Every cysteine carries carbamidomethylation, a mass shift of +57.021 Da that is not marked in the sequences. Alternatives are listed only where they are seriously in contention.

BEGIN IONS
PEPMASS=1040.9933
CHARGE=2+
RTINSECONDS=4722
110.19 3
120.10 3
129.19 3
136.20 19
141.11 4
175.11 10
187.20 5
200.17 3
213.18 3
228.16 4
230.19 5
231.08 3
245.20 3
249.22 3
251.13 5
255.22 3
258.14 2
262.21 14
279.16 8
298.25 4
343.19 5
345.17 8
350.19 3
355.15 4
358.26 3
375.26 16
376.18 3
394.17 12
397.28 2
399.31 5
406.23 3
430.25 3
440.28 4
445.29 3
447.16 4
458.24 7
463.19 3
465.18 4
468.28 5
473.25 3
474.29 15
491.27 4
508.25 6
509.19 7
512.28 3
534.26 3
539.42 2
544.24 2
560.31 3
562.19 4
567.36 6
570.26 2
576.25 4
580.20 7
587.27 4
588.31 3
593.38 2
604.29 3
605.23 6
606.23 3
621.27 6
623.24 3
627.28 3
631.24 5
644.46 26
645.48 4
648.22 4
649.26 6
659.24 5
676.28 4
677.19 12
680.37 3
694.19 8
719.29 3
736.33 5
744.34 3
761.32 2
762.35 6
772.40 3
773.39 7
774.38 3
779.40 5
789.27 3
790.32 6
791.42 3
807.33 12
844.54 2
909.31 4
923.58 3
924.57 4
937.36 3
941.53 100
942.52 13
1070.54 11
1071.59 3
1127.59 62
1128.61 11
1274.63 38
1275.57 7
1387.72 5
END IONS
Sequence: ADYDDNLFGEPAEGIVISR (prob. 99%)
Formula: C91H137N23O33
Calculated mass: 2079.9749 Da
Mass error: -1.4 ppm
Share of listed intensity explained: 66%
Cleavages seen: 16 of 18
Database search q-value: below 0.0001
Residues whose order the peaks leave open: A1-D2, G14-I15
Matched peaks: 120.10 = imm. F; 136.20 = imm. Y; 175.11 = y1; 187.20 = b2; 245.20 = y2-NH3; 262.21 = y2; 350.19 = b3; 358.26 = y3-NH3; 375.26 = y3; 376.18 = y3 isotope; 447.16 = b4-H2O; 465.18 = b4; 474.29 = y4; 562.19 = b5-H2O; 580.20 = b5; 644.46 = y6; 645.48 = y6 isotope; 676.28 = b6-H2O; 677.19 = b6-NH3; 694.19 = b6; 773.39 = y7; 774.38 = y7 isotope; 779.40 = a7; 789.27 = b7-H2O; 790.32 = b7-NH3; 791.42 = b7-NH3 isotope; 807.33 = b7; 844.54 = y8; 923.58 = y9-H2O; 924.57 = y9-NH3; 937.36 = b8-NH3; 941.53 = y9; 942.52 = y9 isotope; 1070.54 = y10; 1071.59 = y10 isotope; 1127.59 = y11; 1128.61 = y11 isotope; 1274.63 = y12; 1275.57 = y12 isotope; 1387.72 = y13

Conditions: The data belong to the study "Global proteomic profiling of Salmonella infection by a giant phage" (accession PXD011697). The sample: organism: Salmonella enterica serovar Typhimurium; material: cells; medium: M9CA medium with glucose. Peptides were generated by digestion with trypsin. Note that the instrument was Orbitrap Fusion Lumos. Fragments were measured at unit resolution, so match them within 0.5 m/z.